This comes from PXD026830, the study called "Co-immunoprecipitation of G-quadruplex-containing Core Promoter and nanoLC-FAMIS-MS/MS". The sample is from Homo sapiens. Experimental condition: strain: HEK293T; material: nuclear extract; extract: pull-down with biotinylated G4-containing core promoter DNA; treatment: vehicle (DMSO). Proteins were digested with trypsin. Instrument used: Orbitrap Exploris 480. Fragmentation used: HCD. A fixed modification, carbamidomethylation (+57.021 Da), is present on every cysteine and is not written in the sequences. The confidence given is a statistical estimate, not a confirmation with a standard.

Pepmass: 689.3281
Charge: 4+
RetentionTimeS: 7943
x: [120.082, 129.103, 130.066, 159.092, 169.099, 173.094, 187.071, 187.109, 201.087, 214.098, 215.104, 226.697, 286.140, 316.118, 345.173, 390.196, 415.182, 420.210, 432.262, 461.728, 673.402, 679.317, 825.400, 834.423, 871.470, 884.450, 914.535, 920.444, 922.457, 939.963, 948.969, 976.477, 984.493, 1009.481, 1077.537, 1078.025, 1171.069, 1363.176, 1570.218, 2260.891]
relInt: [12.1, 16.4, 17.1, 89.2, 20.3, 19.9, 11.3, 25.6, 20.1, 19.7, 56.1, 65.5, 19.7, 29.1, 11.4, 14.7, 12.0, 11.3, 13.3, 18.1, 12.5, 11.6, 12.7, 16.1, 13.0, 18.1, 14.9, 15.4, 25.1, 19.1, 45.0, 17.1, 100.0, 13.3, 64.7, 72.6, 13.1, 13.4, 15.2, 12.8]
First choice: VDAEWWAETLRPYQSPFMDREK
Confidence: 0.99
Mods: none; Formula: C125H180N32O37S; Monoisotopic mass: 2753.2908 Da; Explained intensity: 65%; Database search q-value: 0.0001; Source protein: DNA repair protein complementing XP-C cells (XPC, Q01831); Protein positions: 598-619; Measured neutral mass: 2753.283 Da
Peak annotations: y16 2+ 984.493 | W immonium 159.092 | y17 2+ 1077.537 | b2 215.104 | y15 2+ 948.969 | internal DAE 316.118 | a2 187.109 | y7 922.457 | internal AE 201.087 | internal AE-CO 173.094 | b3 286.140 | y15-H2O 2+ 939.963 | y14 2+ 884.450 | y7 2+ 461.728 | y2-NH3 2+ 130.066 | y1-H2O 129.103 | y3 432.262 | y8 1009.481 | y6 825.400 | F immonium 120.082 | b4 415.182 | b11 2+ 679.317 | internal DA 187.071